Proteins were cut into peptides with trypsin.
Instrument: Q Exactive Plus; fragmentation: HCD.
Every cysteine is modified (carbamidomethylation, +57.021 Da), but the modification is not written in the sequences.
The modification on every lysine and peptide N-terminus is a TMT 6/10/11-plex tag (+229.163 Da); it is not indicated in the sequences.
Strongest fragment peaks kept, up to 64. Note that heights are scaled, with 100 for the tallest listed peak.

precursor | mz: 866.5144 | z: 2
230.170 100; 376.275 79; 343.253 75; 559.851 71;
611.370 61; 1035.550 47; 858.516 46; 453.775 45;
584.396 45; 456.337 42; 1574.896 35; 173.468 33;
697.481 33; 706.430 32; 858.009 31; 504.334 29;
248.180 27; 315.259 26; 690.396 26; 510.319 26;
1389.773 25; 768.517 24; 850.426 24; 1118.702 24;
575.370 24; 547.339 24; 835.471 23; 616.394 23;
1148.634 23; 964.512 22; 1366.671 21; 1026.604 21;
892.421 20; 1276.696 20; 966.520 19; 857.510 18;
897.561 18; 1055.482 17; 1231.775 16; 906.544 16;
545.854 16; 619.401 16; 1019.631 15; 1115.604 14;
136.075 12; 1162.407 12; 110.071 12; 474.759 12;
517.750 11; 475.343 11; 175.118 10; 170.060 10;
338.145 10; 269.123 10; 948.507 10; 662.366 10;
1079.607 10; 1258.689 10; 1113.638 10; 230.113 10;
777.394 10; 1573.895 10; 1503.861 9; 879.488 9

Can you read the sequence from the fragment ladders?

Converting the precursor at m/z 866.5144 (2+) to neutral mass gives 1731.014 Da.

The y ions, taken from the C-terminus, build up from water plus a proton (19.018):
y1 376.275: +357.257 = K(+229.16)
y2 475.343: +99.068 = V
y4 619.401: +144.058 = a gap (could be G + S, in either order)
y5 706.430: +87.029 = S
y6 835.471: +129.041 = E
y7 964.512: +129.041 = E
y8 1035.550: +71.038 = A
y9 1148.634: +113.084 = L/I
y10 1276.696: +128.062 = Q
y11 1389.773: +113.077 = L/I
Remaining mass between the last y ion and MH+: 342.25 = L/I with the terminal +229.16

Start at 1.007 (a proton) and follow the b series from the N-terminus:
b1 343.253: +342.246 = L/I with the terminal +229.16
b2 456.337: +113.084 = L/I
b3 584.396: +128.059 = Q
b4 697.481: +113.085 = L/I
b5 768.517: +71.036 = A
b6 897.561: +129.044 = E
b7 1026.604: +129.043 = E
b8 1113.638: +87.034 = S

Together the steps give LLQLAEES[144.058]VK, with each open stretch written as its mass. L stands for leucine or isoleucine, which have the same mass.

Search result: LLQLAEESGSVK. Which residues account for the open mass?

GS weighs 144.053, for the gap of 144.058.
The whole peptide comes to 1731.018 Da, against 1731.014 measured.

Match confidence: very high, 99%
Peak assignments: {"whole tag": 230.170, "a1": 315.259, "b1": 343.253, "y1": 376.275, "b2": 456.337, "y2": 475.343, "b3": 584.396, "y4": 619.401, "b4": 697.481, "y5": 706.430, "b5": 768.517, "y6": 835.471, "p-H2O^2": 857.510, "p-NH3^2": 858.009, "p-NH3^2 13C": 858.516, "b6": 897.561, "y7": 964.512, "b7": 1026.604, "y8": 1035.550, "b8": 1113.638, "y9": 1148.634, "y10-H2O": 1258.689, "y10": 1276.696, "y11": 1389.773}